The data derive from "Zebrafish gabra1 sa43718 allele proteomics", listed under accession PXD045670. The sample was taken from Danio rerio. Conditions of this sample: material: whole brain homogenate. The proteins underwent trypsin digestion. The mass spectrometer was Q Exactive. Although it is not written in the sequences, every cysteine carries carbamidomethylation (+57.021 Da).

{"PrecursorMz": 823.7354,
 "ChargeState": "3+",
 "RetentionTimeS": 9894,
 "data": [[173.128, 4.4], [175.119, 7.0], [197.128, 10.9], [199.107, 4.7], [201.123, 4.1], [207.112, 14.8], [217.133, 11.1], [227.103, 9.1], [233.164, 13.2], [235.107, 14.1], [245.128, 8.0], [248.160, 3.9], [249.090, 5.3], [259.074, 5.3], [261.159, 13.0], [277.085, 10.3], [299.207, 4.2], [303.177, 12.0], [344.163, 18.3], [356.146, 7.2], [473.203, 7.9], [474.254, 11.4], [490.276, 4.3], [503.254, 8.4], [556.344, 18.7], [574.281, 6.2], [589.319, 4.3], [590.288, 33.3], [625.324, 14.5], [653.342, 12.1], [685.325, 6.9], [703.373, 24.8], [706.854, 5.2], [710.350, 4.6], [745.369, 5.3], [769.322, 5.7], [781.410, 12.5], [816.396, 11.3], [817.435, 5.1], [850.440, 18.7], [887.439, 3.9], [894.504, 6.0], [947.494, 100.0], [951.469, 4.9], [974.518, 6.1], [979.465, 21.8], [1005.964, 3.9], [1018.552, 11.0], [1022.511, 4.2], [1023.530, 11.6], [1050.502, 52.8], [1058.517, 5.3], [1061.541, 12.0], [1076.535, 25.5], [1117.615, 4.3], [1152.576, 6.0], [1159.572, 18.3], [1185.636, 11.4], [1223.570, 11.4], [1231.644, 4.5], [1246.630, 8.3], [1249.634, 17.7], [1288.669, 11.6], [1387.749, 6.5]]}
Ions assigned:
y1 +R: 175.12
y2 +Q: 303.18
y4 +AE: 503.25
y5 +S: 590.29
y6 +L: 703.37
y7 +F: 850.44
y8 +P: 947.49
y8^2: 474.25
y9 +E: 1076.54
y10 +M[+15.9949]: 1223.57
y12^2 +PV: 710.35
b5: 490.28
b6 +Y: 653.34
b7 +Y: 816.40
b8 +Y: 979.47
b9 +A: 1050.50
b10^2 +P: 574.28
b11 +V: 1246.63
y9-18: 1058.52
y10-64: 1159.57
a8: 951.47
a9: 1022.51
internal LS-28: 173.13
internal PV: 197.13
internal EP-28: 199.11
internal LS: 201.12
internal YA-28: 207.11
internal PF-28: 217.13
internal EP: 227.10
internal FL-28: 233.16
internal YA: 235.11
internal PF: 245.13
internal M[+15.9949]E-28: 249.09
internal M[+15.9949]E-18: 259.07
internal FL: 261.16
internal M[+15.9949]E: 277.09
internal PVM[+15.9949]: 344.16
internal PVM[+15.9949]E: 473.20
internal PLAHYY: 745.37
Top hit: APLAHYYYAPVM[+15.9949]EPFLSAEQR, confident, 99%
Calculated mass: 2468.1835 Da
Error: +0.4 ppm
Source protein: Actinodin2 (and2, A9JRX1)
Protein's organism: Danio rerio
Neutral mass: 2468.184 Da